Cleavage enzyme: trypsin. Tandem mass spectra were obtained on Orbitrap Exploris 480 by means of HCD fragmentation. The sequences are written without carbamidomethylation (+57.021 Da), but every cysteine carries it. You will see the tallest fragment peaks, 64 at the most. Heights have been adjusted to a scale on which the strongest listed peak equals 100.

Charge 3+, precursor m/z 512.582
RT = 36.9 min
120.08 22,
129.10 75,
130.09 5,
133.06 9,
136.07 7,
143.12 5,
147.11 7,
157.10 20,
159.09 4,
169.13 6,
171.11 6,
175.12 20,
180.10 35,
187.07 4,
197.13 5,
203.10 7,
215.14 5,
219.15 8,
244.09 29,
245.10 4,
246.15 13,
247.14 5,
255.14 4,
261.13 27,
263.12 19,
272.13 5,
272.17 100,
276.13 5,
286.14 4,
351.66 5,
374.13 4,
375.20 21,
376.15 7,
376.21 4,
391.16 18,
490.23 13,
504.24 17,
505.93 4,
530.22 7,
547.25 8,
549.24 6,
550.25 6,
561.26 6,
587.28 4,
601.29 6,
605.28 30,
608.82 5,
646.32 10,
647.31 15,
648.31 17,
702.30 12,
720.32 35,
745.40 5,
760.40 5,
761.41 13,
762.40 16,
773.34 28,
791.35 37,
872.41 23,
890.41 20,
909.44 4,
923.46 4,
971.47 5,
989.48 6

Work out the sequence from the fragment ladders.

Precursor (3+) at m/z 512.582: neutral mass 1534.724 Da.

y ions in order from the C-terminus, measured from water plus a proton (19.018):
y1 175.12: +156.10 = R
y2 246.15: +71.03 = A
y3 375.20: +129.05 = E
y4 504.24: +129.04 = E
y5 605.28: +101.04 = T
y6 720.32: +115.04 = D
y7 791.35: +71.03 = A
y8 890.41: +99.06 = V
y9 989.48: +99.07 = V
Difference between MH+ and the last y ion: 546.25 = a gap (residues unknown)

b series, N-terminal residue first, counted from a proton (1.007):
b 157.10: +156.09 = a gap (could be R, or G + V, in either order)
b 547.25: +390.15 = a gap (residues unknown)
b 646.32: +99.07 = V
b 745.40: +99.08 = V

From these steps alone: {156.09}{390.15}VVADTEEAR.

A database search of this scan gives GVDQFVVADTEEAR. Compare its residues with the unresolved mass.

GV accounts for the 156.09 gap (calc. 156.090).
DQF accounts for the 390.15 gap (calc. 390.154).
Calculated mass 1534.726 Da; observed 1534.724 Da.

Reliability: 99%
Annotated peaks:
y(1) +R: 175.12
y(2) +A: 246.15
y(3) +E: 375.20
y(4) +E: 504.24
y(5) +T: 605.28
y(6) +D: 720.32
y(7) +A: 791.35
y(8) +V: 890.41
y(9) +V: 989.48
b(2) +GV: 157.10
b(5) +DQF: 547.25
b(6) +V: 646.32
b(7) +V: 745.40
y(5)-H2O: 587.28
y(6)-H2O: 702.30
y(6)-H2O²⁺: 351.66
y(7)-H2O: 773.34
y(8)-H2O: 872.41
y(9)-H2O: 971.47
b(5)-NH3: 530.22
a(2): 129.10
internal-VA-CO: 143.12
internal-VA: 171.11
internal-AD: 187.07
internal-FV-CO: 219.15
internal-DQ: 244.09
internal-FV: 247.14
internal-QF: 276.13
internal-VAD: 286.14
internal-DQF: 391.16
internal-VDQF: 490.23
Imm-F: 120.08